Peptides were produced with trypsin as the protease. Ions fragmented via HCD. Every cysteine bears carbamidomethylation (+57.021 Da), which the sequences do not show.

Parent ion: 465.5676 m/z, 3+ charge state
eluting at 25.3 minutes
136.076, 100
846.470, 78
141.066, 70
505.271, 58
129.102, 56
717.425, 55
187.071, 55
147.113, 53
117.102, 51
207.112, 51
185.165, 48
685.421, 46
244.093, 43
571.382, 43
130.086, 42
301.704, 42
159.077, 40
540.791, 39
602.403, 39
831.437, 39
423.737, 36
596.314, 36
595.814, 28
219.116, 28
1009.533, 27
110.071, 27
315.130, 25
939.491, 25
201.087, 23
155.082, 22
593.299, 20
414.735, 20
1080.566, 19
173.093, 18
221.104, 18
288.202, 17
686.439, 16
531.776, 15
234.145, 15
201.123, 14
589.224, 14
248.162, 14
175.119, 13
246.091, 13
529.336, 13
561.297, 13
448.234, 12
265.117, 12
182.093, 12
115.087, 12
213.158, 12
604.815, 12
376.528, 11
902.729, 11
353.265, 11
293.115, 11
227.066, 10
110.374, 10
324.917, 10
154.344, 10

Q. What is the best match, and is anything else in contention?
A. ADQAYEDIRVSK - 0.99

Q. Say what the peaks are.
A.
y1-H2O: 129.102
y1-NH3: 130.086
immonium Y: 136.076
y1: 147.113
a2: 159.077
b2: 187.071
y2: 234.145
int. DQ: 244.093
int. YE-CO: 265.117
int. YE: 293.115
y5 2+: 301.704
b3: 315.130
y7-H2O 2+: 414.735
y7 2+: 423.737
y8 2+: 505.271
y9-H2O 2+: 531.776
y9 2+: 540.791
y10-H2O 2+: 595.814
y10-NH3 2+: 596.314
y5: 602.403
y10 2+: 604.815
y6: 717.425
y7: 846.470
y8: 1009.533
y9: 1080.566

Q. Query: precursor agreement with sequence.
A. With a calculated m/z of 465.5685, the error comes to -2.0 ppm.

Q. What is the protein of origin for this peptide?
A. Coronin-6 (CORO6, Q6QEF8, Homo sapiens), residues 21 to 32 (not unique: other genes encoding it, 1).